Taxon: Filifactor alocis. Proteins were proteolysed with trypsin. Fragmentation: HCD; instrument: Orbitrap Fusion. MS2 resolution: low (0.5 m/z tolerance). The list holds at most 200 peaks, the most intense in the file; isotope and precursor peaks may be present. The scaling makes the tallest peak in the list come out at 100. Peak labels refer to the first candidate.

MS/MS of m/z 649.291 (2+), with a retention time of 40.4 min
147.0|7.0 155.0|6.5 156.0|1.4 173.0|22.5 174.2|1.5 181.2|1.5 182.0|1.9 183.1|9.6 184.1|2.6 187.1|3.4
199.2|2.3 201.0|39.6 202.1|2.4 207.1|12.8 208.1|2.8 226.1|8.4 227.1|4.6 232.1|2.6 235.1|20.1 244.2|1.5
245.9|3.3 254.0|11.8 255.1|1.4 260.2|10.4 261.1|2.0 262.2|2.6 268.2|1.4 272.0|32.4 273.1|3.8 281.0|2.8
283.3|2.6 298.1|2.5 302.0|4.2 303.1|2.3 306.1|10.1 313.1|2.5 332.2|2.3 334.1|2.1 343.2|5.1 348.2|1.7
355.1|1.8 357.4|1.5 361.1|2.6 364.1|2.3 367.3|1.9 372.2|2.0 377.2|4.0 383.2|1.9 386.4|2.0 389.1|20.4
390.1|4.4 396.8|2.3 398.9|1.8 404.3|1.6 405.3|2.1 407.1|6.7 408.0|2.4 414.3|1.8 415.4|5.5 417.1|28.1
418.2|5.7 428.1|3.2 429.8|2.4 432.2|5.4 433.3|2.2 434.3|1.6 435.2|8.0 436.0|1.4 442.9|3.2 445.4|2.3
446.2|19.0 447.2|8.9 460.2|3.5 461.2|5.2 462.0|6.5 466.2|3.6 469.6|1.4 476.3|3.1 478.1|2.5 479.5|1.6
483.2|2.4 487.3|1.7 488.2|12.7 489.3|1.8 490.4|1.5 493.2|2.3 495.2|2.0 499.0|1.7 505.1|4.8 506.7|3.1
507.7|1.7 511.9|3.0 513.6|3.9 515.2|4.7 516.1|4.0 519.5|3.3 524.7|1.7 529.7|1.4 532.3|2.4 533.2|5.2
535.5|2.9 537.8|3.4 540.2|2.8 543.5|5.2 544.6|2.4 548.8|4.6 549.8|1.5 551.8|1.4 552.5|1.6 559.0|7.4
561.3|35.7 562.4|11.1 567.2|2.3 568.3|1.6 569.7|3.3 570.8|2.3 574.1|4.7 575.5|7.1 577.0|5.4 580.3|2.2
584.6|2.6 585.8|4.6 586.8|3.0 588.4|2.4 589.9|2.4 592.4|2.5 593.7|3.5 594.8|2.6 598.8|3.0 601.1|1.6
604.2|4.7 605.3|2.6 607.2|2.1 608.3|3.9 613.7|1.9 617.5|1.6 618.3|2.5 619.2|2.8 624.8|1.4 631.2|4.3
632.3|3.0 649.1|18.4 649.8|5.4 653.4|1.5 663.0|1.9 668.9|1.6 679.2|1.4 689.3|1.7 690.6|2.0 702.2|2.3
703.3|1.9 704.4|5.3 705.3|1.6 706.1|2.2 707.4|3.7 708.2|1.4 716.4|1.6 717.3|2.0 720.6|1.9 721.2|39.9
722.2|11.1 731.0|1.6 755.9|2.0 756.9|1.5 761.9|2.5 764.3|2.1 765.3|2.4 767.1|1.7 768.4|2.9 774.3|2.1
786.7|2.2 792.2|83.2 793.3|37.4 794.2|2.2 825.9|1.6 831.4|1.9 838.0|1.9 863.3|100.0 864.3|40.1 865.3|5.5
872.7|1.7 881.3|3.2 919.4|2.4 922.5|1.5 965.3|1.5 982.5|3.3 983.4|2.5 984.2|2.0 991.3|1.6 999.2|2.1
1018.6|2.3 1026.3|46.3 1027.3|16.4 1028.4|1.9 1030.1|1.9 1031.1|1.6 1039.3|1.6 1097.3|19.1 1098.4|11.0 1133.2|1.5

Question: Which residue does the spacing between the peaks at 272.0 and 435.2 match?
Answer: For a gap of 163.2, the match is tyrosine (Y), with residue mass 163.1.

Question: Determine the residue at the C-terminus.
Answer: That is lysine (K).

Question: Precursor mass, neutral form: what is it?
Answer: The neutral mass is 1296.567 Da, from (m/z − 1.00728) × 2.

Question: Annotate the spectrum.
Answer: y1 = 147.0; y2 = 260.2; y3 = 389.1; y4 = 446.2; y5 = 561.3; y6 = 721.2; y7 = 792.2; y8 = 863.3; y9 = 1026.3; y10 = 1097.3; b2 = 201.0; b3 = 272.0; b4 = 435.2; y4-H2O = 428.1; y7-H2O = 774.3; b2-H2O = 183.1; b3-H2O = 254.0; b4-H2O = 417.1; b5-H2O = 488.2; a2 = 173.0; a4 = 407.1; y3 iso1 = 390.1; b4-H2O iso1 = 418.2; b5-H2O iso1 = 489.3; y5 iso1 = 562.4; y6 iso1 = 722.2; y7 iso1 = 793.3; y8 iso1 = 864.3; y9 iso1 = 1027.3; y10 iso1 = 1098.4

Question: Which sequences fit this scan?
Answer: EAAYAAC(cam)DGELK, probability 99%

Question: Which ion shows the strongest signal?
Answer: m/z 863.3: y8, the last 8 residues (AACDGELK), charge 1+.